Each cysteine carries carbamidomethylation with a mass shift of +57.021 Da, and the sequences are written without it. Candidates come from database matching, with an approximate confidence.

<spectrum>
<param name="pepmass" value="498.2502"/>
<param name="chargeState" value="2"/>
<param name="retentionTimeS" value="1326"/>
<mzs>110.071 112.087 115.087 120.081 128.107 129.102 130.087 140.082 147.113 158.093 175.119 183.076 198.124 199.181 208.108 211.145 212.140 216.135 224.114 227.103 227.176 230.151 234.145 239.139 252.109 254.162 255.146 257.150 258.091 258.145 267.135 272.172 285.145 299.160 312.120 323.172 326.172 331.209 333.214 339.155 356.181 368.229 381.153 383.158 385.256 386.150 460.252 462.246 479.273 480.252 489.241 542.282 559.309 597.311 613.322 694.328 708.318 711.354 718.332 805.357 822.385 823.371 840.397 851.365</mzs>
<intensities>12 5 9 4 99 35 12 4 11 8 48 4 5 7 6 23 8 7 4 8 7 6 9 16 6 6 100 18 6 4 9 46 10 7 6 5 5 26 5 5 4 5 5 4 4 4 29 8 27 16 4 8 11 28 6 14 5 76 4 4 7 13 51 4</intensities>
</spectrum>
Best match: (+42.01)-IENHEGVR 0.99
Calculated mass: 994.4832 Da; Mass error: +2.6 ppm; Share of listed intensity explained: 50%; Protein: Pyruvate kinase PKM (PKM, P14618); Residues: 271-278; Precursor neutral mass: 994.486 Da; Order not shown by the fragments: G6-V7
Assignments: {"110.071": "Imm-H", "112.087": "Imm-R-NH3", "128.107": "a1", "158.093": "y1-NH3", "175.119": "y1", "224.114": "internal NH-CO", "252.109": "internal NH", "257.150": "a2", "267.135": "b2-H2O", "285.145": "b2", "299.160": "y5++", "331.209": "y3", "356.181": "y6++", "381.153": "internal ENH", "460.252": "y4", "489.241": "parent-H2O++", "597.311": "y5", "694.328": "y6-NH3", "711.354": "y6", "822.385": "y7-H2O", "823.371": "y7-NH3", "840.397": "y7"}

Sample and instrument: The biological source of the sample is Homo sapiens. Sample details: clinical group: histologically normal; time: adult; material: frontal cortex; extract: SDS-PAGE gel protein fractionation; method: gel fractionation, LTQ Orbitrap Elite; fraction: 13. The peptides come from proteins digested with trypsin. How were the ions fragmented? By HCD.